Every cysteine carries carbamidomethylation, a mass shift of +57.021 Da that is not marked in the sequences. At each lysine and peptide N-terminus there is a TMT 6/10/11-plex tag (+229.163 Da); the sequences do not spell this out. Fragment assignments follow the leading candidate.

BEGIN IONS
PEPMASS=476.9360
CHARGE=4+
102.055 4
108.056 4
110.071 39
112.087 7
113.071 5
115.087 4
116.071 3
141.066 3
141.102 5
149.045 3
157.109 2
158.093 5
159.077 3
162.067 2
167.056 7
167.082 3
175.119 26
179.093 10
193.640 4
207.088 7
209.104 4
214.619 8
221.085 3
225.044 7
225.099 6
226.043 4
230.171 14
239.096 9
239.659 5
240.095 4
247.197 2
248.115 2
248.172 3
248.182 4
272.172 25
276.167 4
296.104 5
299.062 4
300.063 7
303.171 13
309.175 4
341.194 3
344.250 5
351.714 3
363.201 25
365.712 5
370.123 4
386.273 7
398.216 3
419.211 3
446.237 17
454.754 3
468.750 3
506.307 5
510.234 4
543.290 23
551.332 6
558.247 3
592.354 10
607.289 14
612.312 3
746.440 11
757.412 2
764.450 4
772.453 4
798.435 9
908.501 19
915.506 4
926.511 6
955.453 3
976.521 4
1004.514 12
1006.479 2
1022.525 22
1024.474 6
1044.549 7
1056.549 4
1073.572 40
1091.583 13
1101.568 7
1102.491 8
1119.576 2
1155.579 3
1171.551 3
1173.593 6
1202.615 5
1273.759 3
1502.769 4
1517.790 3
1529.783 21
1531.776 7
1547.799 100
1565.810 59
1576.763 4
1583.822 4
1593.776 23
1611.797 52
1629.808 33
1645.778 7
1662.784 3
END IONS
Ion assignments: immonium H 110.07; y1 175.12; y3 363.20; y5-64 543.29; y4-64 446.24; y5 607.29; tag ion 230.17; b3-98 592.35; immonium R-17 112.09; b1 386.27; y1-17 158.09; b2-17 506.31; b1^2 193.64; y4 510.23; y2 276.17; y1-18 157.11
Sequence: RHS[Phospho]HS[Phospho]HS[Phospho]PM[Oxidation]STR (0.85)
Modifications: phosphorylation on S3, phosphorylation on S5, phosphorylation on S7 and oxidation on M9
Chemical formula: C64[13C]4H113N25[15N]O30P3S
Theoretical neutral mass: 1903.7154 Da
Share of listed intensity explained: 22%
Cleavages seen: 6 of 11
Organism: Homo sapiens

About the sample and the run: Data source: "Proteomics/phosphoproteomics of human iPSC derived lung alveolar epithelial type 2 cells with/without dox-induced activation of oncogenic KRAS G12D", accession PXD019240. Sample: Homo sapiens. Conditions of this sample: strain: iPSC line with NKX2-1 GFP and SFTPC tdTomato reporters; material: iPSC-derived alveolar epithelial type 2 cells; genotype: doxycycline-inducible KRAS G12D in AAVS1; extract: phosphopeptide enrichment; tmt mix: doxycycline vs vehicle. The proteins underwent trypsin digestion. Measured on Q Exactive HF-X. The peak lists were processed by MaxQuant, which moves fragments of known charge to their 1+ m/z.